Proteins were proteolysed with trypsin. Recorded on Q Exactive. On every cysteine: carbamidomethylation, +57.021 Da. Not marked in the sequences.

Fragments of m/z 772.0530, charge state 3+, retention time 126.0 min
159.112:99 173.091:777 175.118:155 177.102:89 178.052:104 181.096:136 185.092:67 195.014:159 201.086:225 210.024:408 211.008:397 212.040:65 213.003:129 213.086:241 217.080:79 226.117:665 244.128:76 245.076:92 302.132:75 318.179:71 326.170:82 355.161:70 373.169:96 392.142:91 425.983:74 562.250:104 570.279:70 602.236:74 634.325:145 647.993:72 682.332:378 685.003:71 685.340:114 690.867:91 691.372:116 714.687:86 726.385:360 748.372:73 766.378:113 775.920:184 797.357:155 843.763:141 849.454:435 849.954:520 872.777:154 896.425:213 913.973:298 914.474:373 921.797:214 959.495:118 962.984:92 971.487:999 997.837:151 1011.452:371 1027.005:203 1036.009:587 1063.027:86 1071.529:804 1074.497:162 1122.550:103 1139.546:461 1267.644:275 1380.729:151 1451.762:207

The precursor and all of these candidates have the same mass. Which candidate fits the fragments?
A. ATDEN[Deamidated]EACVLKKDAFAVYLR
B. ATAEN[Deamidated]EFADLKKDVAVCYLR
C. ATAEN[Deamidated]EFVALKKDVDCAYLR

C; ATAEN[Deamidated]EFVALKKDVDCAYLR.

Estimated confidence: confident
Peak assignments: 173.091 = b2 | 175.118 = y1 | 201.086 = int(AE) | 217.080 = int(EN[Deamidated]-CO) | 226.117 = b3-H2O | 244.128 = b3 | 245.076 = int(EN[Deamidated]) | 302.132 = int(TAE) | 318.179 = int(FVA) | 355.161 = b4-H2O | 373.169 = b4 | 392.142 = int(N[Deamidated]EF) | 570.279 = y9++ | 634.325 = y10++ | 682.332 = y5 | 690.867 = y11++ | 691.372 = y11++ isotope | 714.687 = y18+++ | 726.385 = y12++ | 748.372 = y19+++ | 766.378 = p-NH3+++ | 775.920 = y13++ | 797.357 = y6 | 849.454 = y14++ | 849.954 = y14++ isotope | 896.425 = y7 | 913.973 = y15++ | 914.474 = y15++ isotope | 971.487 = y16++ | 1011.452 = y8 | 1027.005 = y17-H2O++ | 1036.009 = y17++ | 1071.529 = y18++ | 1139.546 = y9 | 1267.644 = y10 | 1380.729 = y11 | 1451.762 = y12